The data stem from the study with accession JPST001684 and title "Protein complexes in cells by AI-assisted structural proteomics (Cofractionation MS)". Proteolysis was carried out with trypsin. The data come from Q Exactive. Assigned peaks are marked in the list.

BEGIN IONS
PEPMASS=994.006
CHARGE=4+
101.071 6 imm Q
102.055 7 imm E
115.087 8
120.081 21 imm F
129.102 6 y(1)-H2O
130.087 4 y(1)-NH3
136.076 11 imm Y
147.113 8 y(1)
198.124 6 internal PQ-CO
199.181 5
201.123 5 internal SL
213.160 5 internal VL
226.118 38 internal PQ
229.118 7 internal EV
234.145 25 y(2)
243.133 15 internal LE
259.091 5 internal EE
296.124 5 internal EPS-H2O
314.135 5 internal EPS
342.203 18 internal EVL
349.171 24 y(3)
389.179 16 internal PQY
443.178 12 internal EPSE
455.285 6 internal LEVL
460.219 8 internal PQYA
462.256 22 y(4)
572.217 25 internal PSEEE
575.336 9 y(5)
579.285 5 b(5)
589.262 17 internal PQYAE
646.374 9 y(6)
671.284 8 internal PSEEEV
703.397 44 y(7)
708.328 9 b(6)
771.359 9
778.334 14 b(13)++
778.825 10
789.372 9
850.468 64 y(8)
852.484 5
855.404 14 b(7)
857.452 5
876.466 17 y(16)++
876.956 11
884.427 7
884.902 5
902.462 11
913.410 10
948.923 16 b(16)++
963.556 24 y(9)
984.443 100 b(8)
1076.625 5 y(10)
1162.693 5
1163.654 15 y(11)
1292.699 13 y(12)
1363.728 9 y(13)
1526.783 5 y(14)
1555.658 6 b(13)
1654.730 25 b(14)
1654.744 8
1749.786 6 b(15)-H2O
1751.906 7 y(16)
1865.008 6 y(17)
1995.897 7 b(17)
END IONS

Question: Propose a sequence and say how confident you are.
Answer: RTASYEFEPSEEEVLEVLLPQYAESLIFGALLDSK
Estimated probability: 0.99

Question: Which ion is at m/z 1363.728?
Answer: The signal at m/z 1363.728 corresponds to y(13), namely the last 13 residues (AESLIFGALLDSK), charge 1+.

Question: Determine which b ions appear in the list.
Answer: b5, b6, b7, b8, b13, b14, b16 and b17.

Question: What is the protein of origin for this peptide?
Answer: ATP synthase gamma chain (atpG, P37810), residues 201 to 235.